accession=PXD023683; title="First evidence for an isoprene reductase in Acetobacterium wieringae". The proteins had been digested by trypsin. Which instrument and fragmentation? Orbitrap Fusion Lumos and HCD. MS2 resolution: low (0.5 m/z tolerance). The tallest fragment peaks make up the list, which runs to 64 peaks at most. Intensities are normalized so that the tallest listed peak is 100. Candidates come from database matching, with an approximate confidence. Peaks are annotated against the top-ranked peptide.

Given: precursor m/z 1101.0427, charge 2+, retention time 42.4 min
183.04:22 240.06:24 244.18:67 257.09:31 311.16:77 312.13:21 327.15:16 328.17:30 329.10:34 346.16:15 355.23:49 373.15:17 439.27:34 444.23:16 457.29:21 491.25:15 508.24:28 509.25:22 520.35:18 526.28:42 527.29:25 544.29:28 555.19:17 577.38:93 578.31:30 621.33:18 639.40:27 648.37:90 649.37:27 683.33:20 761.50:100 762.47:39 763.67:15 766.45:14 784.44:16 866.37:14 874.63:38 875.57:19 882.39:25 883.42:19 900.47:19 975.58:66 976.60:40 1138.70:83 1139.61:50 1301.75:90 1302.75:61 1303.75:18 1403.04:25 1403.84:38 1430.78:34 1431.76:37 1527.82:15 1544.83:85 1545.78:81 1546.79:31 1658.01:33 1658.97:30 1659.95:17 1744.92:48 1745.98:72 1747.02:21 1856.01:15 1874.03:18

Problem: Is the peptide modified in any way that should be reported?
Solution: No modifications to list.

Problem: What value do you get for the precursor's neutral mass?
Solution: Neutral mass: 2200.071 Da; formula: (m/z − 1.00728) × 2.

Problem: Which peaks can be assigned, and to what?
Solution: {"y2": 244.18, "y3": 373.15, "y4": 520.35, "y5": 577.38, "y6": 648.37, "y7": 761.50, "y8": 874.63, "y9": 975.58, "y10": 1138.70, "y11": 1301.75, "y12": 1430.78, "y13": 1544.83, "y14": 1658.01, "y15": 1744.92, "b3": 329.10, "b4": 457.29, "b5": 544.29, "b8": 900.47, "y3-H2O": 355.23, "y13-NH3": 1527.82, "y16-NH3": 1856.01, "b2-H2O": 183.04, "b3-H2O": 311.16, "b4-H2O": 439.27, "b5-H2O": 526.28, "b6-H2O": 639.40, "b8-H2O": 882.39, "y5 isotope": 578.31, "y6 isotope": 649.37, "y7 isotope": 762.47, "y8 isotope": 875.57, "y9 isotope": 976.60, "y10 isotope": 1139.61, "y11 isotope": 1302.75, "y12 isotope": 1431.76, "y13 isotope": 1545.78, "y14 isotope": 1658.97}

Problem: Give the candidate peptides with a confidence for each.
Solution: EAQQSLNEYYTILAGFEPK
Confidence in the match: 99%
Also possible: none